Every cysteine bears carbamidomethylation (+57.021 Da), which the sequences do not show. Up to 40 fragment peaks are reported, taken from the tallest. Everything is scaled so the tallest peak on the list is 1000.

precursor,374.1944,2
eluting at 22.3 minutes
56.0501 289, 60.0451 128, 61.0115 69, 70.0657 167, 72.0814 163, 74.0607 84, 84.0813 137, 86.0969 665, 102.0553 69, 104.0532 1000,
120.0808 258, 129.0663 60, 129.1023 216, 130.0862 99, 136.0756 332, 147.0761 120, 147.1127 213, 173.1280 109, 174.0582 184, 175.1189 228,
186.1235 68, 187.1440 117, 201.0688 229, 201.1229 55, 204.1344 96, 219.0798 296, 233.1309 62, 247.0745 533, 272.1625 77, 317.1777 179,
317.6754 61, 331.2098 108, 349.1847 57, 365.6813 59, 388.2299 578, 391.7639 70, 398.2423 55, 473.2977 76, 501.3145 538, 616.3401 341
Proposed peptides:
1. MDLGGVR | almost certain, 99%
Mods: none; Chemical formula: C30H54N10O10S; Error: -0.3 ppm; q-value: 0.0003; Protein: non-specific serine/threonine protein kinase (PSYICH_LOCUS4557, A0A9P0CR31); Taxon: Psylliodes chrysocephalus; Precursor neutral mass: 746.374 Da; Stretches of unproven order: G5-V6
Fragment ions: y1 +R = 175.1189 | y3 +GV = 331.2098 | y4 +G = 388.2299 | y5 +L = 501.3145 | y6 +D = 616.3401 | b2 +MD = 247.0745 | a2 = 219.0798 | parent-NH3++ = 365.6813 | imm(V) = 72.0814 | imm(L/I) = 86.0969 | imm(M) = 104.0532

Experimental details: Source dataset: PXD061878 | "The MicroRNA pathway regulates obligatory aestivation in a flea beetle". The sample derives from Psylliodes chrysocephalus. Experimental condition: material: whole body, adult females (pool of 4). Digested with trypsin. The instrument was Q Exactive, and the fragmentation method was HCD.